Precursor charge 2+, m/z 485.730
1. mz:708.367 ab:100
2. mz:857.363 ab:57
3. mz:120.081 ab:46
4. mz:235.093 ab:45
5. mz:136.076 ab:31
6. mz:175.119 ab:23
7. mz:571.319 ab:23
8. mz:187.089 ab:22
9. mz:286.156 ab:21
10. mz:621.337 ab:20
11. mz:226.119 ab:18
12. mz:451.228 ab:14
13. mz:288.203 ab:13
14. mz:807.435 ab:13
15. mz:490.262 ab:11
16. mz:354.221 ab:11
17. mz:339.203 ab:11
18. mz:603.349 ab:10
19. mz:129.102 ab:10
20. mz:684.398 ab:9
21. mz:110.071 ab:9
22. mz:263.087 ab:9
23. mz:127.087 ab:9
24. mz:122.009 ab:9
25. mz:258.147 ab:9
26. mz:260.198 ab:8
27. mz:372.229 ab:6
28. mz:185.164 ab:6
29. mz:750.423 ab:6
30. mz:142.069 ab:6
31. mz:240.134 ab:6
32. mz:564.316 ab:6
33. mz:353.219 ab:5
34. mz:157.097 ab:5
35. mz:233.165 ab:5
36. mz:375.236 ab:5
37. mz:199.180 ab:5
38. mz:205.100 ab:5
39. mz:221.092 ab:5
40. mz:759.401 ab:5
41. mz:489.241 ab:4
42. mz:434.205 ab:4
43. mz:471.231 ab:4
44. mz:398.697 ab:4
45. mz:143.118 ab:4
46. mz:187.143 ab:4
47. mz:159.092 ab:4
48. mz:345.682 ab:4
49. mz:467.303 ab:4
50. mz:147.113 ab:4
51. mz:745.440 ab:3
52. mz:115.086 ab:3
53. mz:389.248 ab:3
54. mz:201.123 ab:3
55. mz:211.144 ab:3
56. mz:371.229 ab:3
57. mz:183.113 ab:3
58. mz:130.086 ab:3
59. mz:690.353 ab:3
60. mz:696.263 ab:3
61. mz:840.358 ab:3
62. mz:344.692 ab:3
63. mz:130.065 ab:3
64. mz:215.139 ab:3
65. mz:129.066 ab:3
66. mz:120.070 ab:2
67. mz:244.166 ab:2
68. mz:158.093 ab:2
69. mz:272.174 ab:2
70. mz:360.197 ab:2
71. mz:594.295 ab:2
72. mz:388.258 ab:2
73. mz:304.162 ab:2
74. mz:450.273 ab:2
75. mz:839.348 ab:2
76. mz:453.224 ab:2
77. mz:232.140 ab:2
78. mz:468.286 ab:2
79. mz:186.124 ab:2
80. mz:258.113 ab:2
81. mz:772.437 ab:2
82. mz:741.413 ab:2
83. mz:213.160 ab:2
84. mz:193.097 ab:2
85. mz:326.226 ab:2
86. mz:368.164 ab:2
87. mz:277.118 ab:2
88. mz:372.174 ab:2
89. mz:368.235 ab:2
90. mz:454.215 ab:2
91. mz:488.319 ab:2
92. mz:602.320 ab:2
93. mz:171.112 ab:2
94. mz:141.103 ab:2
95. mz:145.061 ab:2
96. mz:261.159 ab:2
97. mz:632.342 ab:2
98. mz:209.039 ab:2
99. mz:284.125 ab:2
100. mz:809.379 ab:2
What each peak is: 175.12 [y1], 304.16 [y2], 451.23 [y3], 564.32 [y4], 621.34 [y5], 708.37 [y6], 857.36 [y7], 263.09 [b2], 158.09 [y1-17], 434.21 [y3-17], 690.35 [y6-18], 345.68 [y6-18^2], 839.35 [y7-18], 235.09 [a2], 143.12 [internal GL-28], 145.06 [internal SG], 171.11 [internal GL], 233.17 [internal LF-28], 240.13 [internal SGL-18], 258.15 [internal SGL], 261.16 [internal LF], 277.12 [internal FE], 120.08 [immonium F]
Peptide call: LC[Methylthio]SGLFER
Estimated confidence: 0.99
Could also be: -
Calculated monoisotopic mass: 969.4412 Da; Cleavages seen: 7 of 7; Protein: Kinesin family member 13B (Kif13b, A0ABK0LK29); Precursor neutral mass: 969.445 Da
Likely also present: YGFIDLSR/2 at m/z 485.75, with 221.09 [b2], 375.24 [y3], 490.26 [y4], 603.35 [y5], 807.44 [y7]

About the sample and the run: In terms of species, the sample is from Rattus norvegicus. Conditions of this sample: strain: BXH6 recombinant inbred; material: liver; genotype: Tuft1 nonsense mutant. The peptides come from proteins digested with trypsin. The instrument in this experiment was Orbitrap Exploris 480; ions were fragmented by HCD.